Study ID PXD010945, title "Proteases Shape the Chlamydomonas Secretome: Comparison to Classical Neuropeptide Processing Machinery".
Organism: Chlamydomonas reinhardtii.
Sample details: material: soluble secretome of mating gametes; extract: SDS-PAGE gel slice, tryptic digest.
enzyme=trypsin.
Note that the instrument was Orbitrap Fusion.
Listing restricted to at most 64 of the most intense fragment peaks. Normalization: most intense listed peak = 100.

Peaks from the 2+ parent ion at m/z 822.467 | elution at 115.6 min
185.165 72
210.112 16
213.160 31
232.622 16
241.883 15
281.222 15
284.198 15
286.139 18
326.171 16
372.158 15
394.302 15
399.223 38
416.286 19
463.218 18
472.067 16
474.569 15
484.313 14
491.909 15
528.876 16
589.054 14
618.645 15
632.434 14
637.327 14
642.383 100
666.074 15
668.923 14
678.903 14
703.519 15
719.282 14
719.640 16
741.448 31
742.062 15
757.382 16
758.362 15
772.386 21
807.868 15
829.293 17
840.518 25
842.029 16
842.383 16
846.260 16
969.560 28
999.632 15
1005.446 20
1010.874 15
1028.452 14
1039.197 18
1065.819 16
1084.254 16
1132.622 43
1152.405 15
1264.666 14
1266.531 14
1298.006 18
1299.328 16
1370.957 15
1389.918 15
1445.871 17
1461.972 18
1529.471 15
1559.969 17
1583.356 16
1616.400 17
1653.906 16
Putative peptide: LVADLYEVVPEVLGK [99%]
Mods: none | Backbone bonds with an ion: 9 of 14 | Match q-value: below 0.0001 | From protein: Citrate synthase (CHLRE_12g514750v5, A8JHC9) | Position in protein: 379-393 | Residues the ladder does not order: L1-V2, P10-E11, V12-K15
Peak assignments:
a2 185.165
b2 213.160
b3 284.198
internal-VAD 286.139
internal-VPE 326.171
b4 399.223
y4 416.286
internal-ADLY 463.218
y6 642.383
y7 741.448
y8 840.518
y9 969.560
y10 1132.622